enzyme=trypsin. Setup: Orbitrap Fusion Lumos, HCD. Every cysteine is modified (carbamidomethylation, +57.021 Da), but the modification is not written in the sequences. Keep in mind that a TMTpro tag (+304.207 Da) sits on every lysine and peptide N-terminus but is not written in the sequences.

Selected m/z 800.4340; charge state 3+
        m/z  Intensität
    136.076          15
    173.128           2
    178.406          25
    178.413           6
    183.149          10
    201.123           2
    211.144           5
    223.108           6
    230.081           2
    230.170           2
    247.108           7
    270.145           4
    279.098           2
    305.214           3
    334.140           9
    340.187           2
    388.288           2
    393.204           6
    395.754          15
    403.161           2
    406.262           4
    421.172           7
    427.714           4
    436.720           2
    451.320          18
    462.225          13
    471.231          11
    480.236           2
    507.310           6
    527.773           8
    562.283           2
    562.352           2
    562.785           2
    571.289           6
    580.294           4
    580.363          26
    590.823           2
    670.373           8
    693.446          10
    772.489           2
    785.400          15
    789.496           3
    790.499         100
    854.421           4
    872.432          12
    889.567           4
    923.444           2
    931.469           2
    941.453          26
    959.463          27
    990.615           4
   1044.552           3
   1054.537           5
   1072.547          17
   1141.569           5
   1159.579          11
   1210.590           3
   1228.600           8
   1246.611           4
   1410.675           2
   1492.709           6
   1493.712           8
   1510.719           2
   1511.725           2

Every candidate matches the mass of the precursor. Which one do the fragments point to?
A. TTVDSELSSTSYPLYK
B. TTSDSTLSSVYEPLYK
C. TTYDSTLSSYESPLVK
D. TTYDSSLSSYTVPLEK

TTYDSSLSSYTVPLEK, candidate D.

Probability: 0.99
Peak identities: 790.499: y4; 959.463: b6; 580.363: y2; 941.453: b6-H2O; 451.320: y1; 1072.547: b7; 785.400: b4; 136.076: imm(Y); 395.754: y4²⁺; 872.432: b5; 1159.579: b8; 693.446: y3; 183.149: internal PL-CO; 670.373: b3; 1228.600: b9-H2O; 1493.712: b11-H2O+i; 507.310: b2; 1492.709: b11-H2O; 1054.537: b7-H2O; 1141.569: b8-H2O; 211.144: internal PL; 889.567: y5; 406.262: b1; 854.421: b5-H2O; 990.615: y6; 1246.611: b9; 305.214: whole tag; 1044.552: a7; 562.352: y2-H2O; 1511.725: b11+i; 279.098: internal YD; 931.469: a6; 772.489: y4-H2O; 173.128: internal SL-CO; 201.123: internal SL; 1510.719: b11; 340.187: internal PLE